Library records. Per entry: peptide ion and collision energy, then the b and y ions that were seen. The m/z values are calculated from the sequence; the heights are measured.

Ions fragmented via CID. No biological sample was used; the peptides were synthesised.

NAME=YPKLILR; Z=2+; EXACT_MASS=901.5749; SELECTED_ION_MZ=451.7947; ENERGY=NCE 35
Peak m/z           RelativeIntensity  assignment
--------------------------------------------------------
175.119            6                  y1
261.123            13                 b2
288.203            5                  y2
321.737            84                 y5 2+
370.263            100                y6 2+
389.218            7                  b3
401.287            29                 y3
502.302            9                  b4
514.371            63                 y4
615.386            3                  b5
642.466            51                 y5
728.471            7                  b6
739.519            14                 y6
END

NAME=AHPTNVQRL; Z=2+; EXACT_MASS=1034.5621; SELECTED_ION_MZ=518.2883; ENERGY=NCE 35
Peak m/z           RelativeIntensity  assignment
--------------------------------------------------------
204.106            1                  b4 2+
209.103            49                 b2
288.203            1                  y2
306.156            1                  b3
365.714            1                  y6 2+
374.690            1                  b7 2+
407.204            1                  b4
414.240            11                 y7 2+
416.262            1                  y3
452.741            3                  b8 2+
482.770            3                  y8 2+
515.330            1                  y4
620.315            1                  b6
629.373            1                  y5
730.421            2                  y6
748.374            1                  b7
827.473            100                y7
END

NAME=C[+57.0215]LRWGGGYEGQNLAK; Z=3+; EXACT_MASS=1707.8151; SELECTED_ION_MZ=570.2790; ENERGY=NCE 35
Peak m/z           RelativeIntensity  assignment
--------------------------------------------------------
166.121            1                  y3 2+
218.150            7                  y2
223.142            1                  y4 2+
274.122            3                  b2
287.171            1                  y5 2+
308.655            1                  b4 2+
315.682            2                  y6 2+
331.234            4                  y3
337.166            2                  b5 2+
365.676            4                  b6 2+
380.203            5                  y7 2+
394.187            7                  b7 2+
430.223            11                 b3
445.277            12                 y4
461.735            73                 y8 2+
475.719            56                 b8 2+
490.246            6                  y9 2+
518.757            5                  y10 2+
540.240            90                 b9 2+
547.267            5                  y11 2+
568.751            1                  b10 2+
573.336            1                  y5
616.302            6                  b4
630.357            100                y6
632.780            8                  b11 2+
640.307            10                 y12 2+
673.324            6                  b5
689.802            6                  b12 2+
718.357            32                 y13 2+
730.345            12                 b6
746.344            24                 b13 2+
759.400            62                 y7
774.900            2                  y14 2+
781.862            27                 b14 2+
787.367            24                 b7
922.463            5                  y8
950.430            20                 b8
979.484            1                  y9
1036.506           1                  y10
1079.473           3                  b9
1093.527           1                  y11
1136.494           1                  b10
1264.553           1                  b11
1279.607           1                  y12
1378.596           1                  b12
1435.708           1                  y13
END

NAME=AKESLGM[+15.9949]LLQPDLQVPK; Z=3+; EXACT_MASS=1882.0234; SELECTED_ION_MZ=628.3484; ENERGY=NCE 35
Peak m/z           RelativeIntensity  assignment
--------------------------------------------------------
200.139            2                  b2
236.150            1                  y4 2+
244.166            5                  y2
265.153            1                  b5 2+
293.663            1                  b6 2+
329.182            2                  b3
343.234            2                  y3
350.205            1                  y6 2+
367.181            1                  b7 2+
398.732            35                 y7 2+
416.214            1                  b4
423.723            4                  b8 2+
462.761            8                  y8 2+
471.293            6                  y4
480.265            14                 b9 2+
519.303            1                  y9 2+
529.298            6                  b5
544.294            52                 b10 2+
575.845            2                  y10 2+
584.377            4                  y5
586.320            1                  b6
649.363            1                  y11 2+
650.334            1                  b12 2+
677.874            5                  y12 2+
699.404            3                  y6
706.876            1                  b13 2+
733.355            5                  b7
734.416            2                  y13 2+
770.906            3                  b14 2+
777.932            1                  y14 2+
796.456            100                y7
820.440            15                 b15 2+
842.453            3                  y15 2+
846.439            9                  b8
868.966            1                  b16 2+
906.500            1                  y16 2+
924.515            25                 y8
959.523            17                 b9
1037.599           1                  y9
1087.582           14                 b10
1150.683           1                  y10
1297.718           1                  y11
1299.661           1                  b12
END

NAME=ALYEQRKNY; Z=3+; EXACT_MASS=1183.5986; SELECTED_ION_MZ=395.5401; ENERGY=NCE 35
Peak m/z           RelativeIntensity  assignment
--------------------------------------------------------
182.081            1                  y1
185.128            27                 b2
290.664            1                  y4 2+
296.124            1                  y2
348.192            1                  b3
354.693            6                  y5 2+
381.201            1                  b6 2+
419.214            10                 y6 2+
424.219            1                  y3
445.248            1                  b7 2+
477.234            1                  b4
500.746            100                y7 2+
557.288            25                 y8 2+
580.320            1                  y4
605.293            1                  b5
708.379            1                  y5
761.394            1                  b6
837.421            1                  y6
889.489            1                  b7
1000.485           1                  y7
END

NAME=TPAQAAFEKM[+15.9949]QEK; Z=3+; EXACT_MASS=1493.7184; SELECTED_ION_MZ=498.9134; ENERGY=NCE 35
Peak m/z           RelativeIntensity  assignment
--------------------------------------------------------
147.113            2                  y1
199.108            6                  b2
270.145            3                  b3
276.128            5                  y4 2+
276.155            5                  y2
340.176            3                  y5 2+
398.203            4                  b4
404.214            4                  y3
404.697            4                  y6 2+
469.241            5                  b5
472.745            9                  b9 2+
478.231            34                 y7 2+
513.750            2                  y8 2+
540.278            4                  b6
546.263            1                  b10 2+
549.268            19                 y9 2+
551.249            5                  y4
610.292            2                  b11 2+
613.298            25                 y10 2+
648.816            100                y11 2+
674.814            7                  b12 2+
679.344            3                  y5
687.346            1                  b7
697.343            40                 y12 2+
808.387            2                  y6
816.389            2                  b8
944.484            1                  b9
955.455            1                  y7
1026.492           1                  y8
1091.519           1                  b10
1097.530           1                  y9
END

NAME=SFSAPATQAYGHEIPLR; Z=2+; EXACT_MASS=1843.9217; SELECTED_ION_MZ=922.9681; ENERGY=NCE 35
Peak m/z           RelativeIntensity  assignment
--------------------------------------------------------
288.203            1                  y2
322.140            2                  b3
385.256            44                 y3
393.177            1                  b4
492.767            1                  y8 2+
498.340            20                 y4
528.285            1                  y9 2+
561.267            1                  b6
592.315            1                  y10 2+
627.382            14                 y5
642.838            4                  y11 2+
662.314            2                  b7
674.302            1                  b13 2+
678.357            2                  y12 2+
726.883            100                y13 2+
762.402            19                 y14 2+
764.441            17                 y6
790.373            2                  b8
805.918            32                 y15 2+
821.463            29                 y7
835.912            1                  b16 2+
861.410            4                  b9
879.452            3                  y16 2+
984.526            26                 y8
1024.473           2                  b10
1055.563           27                 y9
1081.495           2                  b11
1183.622           20                 y10
1218.554           8                  b12
1284.670           16                 y11
1347.596           16                 b13
1355.707           5                  y12
1452.759           41                 y13
1460.680           37                 b14
1523.797           1                  y14
1557.733           1                  b15
1610.828           2                  y15
1670.817           4                  b16
1757.897           1                  y16
END

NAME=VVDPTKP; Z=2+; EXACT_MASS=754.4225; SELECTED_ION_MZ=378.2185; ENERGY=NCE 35
Peak m/z           RelativeIntensity  assignment
--------------------------------------------------------
116.071            2                  y1
199.144            35                 b2
221.637            1                  y4 2+
244.166            1                  y2
279.150            1                  y5 2+
314.171            16                 b3
320.687            1                  b6 2+
328.684            1                  y6 2+
345.213            1                  y3
411.224            1                  b4
442.266            24                 y4
512.271            1                  b5
557.293            100                y5
640.366            10                 b6
656.361            3                  y6
END

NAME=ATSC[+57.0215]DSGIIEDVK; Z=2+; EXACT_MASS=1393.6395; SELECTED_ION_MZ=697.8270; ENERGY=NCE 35
Peak m/z           RelativeIntensity  assignment
--------------------------------------------------------
246.181            12                 y2
361.208            13                 y3
420.155            4                  b4
490.251            39                 y4
535.182            13                 b5
568.269            12                 y10 2+
603.335            70                 y5
611.785            100                y11 2+
622.214            6                  b6
662.308            8                  y12 2+
716.419            7                  y6
773.440            21                 y7
792.319            21                 b8
860.472            32                 y8
905.403            20                 b9
975.499            34                 y9
1034.446           10                 b10
1135.530           13                 y10
1149.473           17                 b11
1222.562           20                 y11
1248.541           12                 b12
END

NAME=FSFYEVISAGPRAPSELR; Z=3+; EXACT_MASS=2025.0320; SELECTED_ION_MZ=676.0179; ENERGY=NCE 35
Peak m/z           RelativeIntensity  assignment
--------------------------------------------------------
209.126            1                  y3 2+
235.108            5                  b2
288.203            7                  y2
301.169            1                  y5 2+
382.176            4                  b3
417.246            1                  y3
463.264            9                  y8 2+
491.775            23                 y9 2+
504.278            1                  y4
527.294            16                 y10 2+
545.239            5                  b4
570.810            40                 y11 2+
601.330            3                  y5
627.352            55                 y12 2+
672.367            1                  y6
713.362            1                  b13 2+
741.407            85                 y14 2+
761.888            1                  b14 2+
773.350            6                  b6
805.404            1                  b15 2+
822.939            94                 y15 2+
828.469            1                  y7
869.925            2                  b16 2+
886.435            5                  b7
896.473            100                y16 2+
925.521            1                  y8
926.467            1                  b17 2+
939.989            21                 y17 2+
973.467            2                  b8
982.543            1                  y9
1044.504           4                  b9
1053.580           1                  y10
1101.525           2                  b10
1140.612           1                  y11
1198.578           1                  b11
1352.765           1                  y13
1354.679           1                  b12
1425.716           1                  b13
END

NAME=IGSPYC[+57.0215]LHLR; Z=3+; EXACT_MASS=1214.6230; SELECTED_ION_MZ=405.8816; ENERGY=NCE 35
Peak m/z           RelativeIntensity  assignment
--------------------------------------------------------
171.113            19                 b2
175.119            9                  y1
213.135            4                  y3 2+
258.145            14                 b3
269.677            1                  y4 2+
288.203            6                  y2
349.692            31                 y5 2+
355.198            13                 b4
425.262            5                  y3
431.224            19                 y6 2+
464.721            2                  b8 2+
479.750            100                y7 2+
518.261            3                  b5
521.263            5                  b9 2+
523.266            91                 y8 2+
538.346            10                 y4
551.777            99                 y9 2+
678.292            1                  b6
698.377            4                  y5
861.440            1                  y6
928.435            1                  b8
958.493            1                  y7
END

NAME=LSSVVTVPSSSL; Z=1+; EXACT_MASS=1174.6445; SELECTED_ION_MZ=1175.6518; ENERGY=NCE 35
Peak m/z           RelativeIntensity  assignment
--------------------------------------------------------
387.224            3                  b4
393.198            1                  y4
486.292            7                  b5
490.251            100                y5
587.340            14                 b6
589.319            19                 y6
686.408            100                b7
690.367            20                 y7
783.461            2                  b8
789.435            10                 y8
870.493            5                  b9
888.504            3                  y9
957.525            8                  b10
975.536            11                 y10
1044.557           38                 b11
1062.568           19                 y11
END

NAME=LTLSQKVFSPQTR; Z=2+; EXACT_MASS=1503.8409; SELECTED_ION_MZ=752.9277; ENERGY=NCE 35
Peak m/z           RelativeIntensity  assignment
--------------------------------------------------------
215.139            1                  b2
276.167            2                  y2
328.223            1                  b3
336.208            1                  b6 2+
368.193            1                  y6 2+
404.225            1                  y3
415.255            1                  b4
459.276            1                  b8 2+
481.775            1                  y8 2+
501.278            19                 y4
543.314            6                  b5
551.319            1                  b10 2+
588.310            25                 y5
589.320            14                 y10 2+
615.348            1                  b11 2+
645.862            9                  y11 2+
671.409            6                  b6
696.386            13                 y12 2+
735.378            100                y6
770.477            12                 b7
834.447            46                 y7
917.545            8                  b8
962.542            19                 y8
1004.578           6                  b9
1090.600           6                  y9
1101.630           1                  b10
1177.632           6                  y10
1229.689           1                  b11
1290.716           1                  y11
1330.737           2                  b12
END

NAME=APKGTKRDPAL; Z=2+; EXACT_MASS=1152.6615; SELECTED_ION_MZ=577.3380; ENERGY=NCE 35
Peak m/z           RelativeIntensity  assignment
--------------------------------------------------------
169.097            8                  b2
203.139            3                  y2
297.192            5                  b3
300.192            47                 y3
370.232            1                  b7 2+
415.219            3                  y4
427.746            15                 b8 2+
429.246            7                  y8 2+
455.261            3                  b5
476.272            8                  b9 2+
493.293            94                 y9 2+
511.791            44                 b10 2+
541.819            33                 y10 2+
571.320            6                  y5
583.356            1                  b6
699.415            7                  y6
739.457            4                  b7
800.462            8                  y7
854.484            100                b8
857.484            44                 y8
951.537            1                  b9
985.579            7                  y9
END